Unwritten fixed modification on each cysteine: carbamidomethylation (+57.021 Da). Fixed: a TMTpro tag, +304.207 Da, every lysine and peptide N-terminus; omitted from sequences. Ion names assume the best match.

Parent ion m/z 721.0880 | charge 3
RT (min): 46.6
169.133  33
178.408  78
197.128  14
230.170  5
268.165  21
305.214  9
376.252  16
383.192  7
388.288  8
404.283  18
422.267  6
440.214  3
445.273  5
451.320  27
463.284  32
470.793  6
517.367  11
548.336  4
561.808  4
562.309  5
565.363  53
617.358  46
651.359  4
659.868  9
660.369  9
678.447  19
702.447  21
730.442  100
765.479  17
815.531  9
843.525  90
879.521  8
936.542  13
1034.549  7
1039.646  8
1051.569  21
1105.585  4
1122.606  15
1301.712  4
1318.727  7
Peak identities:
451.320  y1
565.363  y2
678.447  y3
765.479  y4
879.521  y5
936.542  y6
1051.569  y7
1122.606  y8
561.808  y8(2+)
1318.727  y10
659.868  y10(2+)
376.252  b1
463.284  b2
617.358  b4
730.442  b5
843.525  b6
1039.646  b8
548.336  y2-17
1034.549  y7-17
1105.585  y8-17
1301.712  y10-17
651.359  y10-17(2+)
445.273  b2-18
702.447  a5
815.531  a6
169.133  internal-PV-28
197.128  internal-PV
268.165  internal-PGL
383.192  internal-PVAN[Deamidated]
440.214  internal-PVAN[Deamidated]G
305.214  intact tag
562.309  y8(2+)+i
660.369  y10(2+)+i
Top candidate: ASPGLLPVAN[Deamidated]GNSLNK
Match probability: 98%
PTMs: deamidation on N10
Theoretical neutral mass: 2160.2400 Da
Precursor mass error: +1.0 ppm
Intensity explained: 83%
Cleavages seen: 13 of 15
Organism: Homo sapiens
Neutral mass: 2160.242 Da
Stretches of unproven order: P3-G4, P7-V8

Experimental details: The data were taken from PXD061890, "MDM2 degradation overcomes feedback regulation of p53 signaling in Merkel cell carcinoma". Species of origin: Homo sapiens. Cleavage enzyme: trypsin. The measurements used Orbitrap Fusion Lumos as the mass spectrometer and HCD for fragmentation.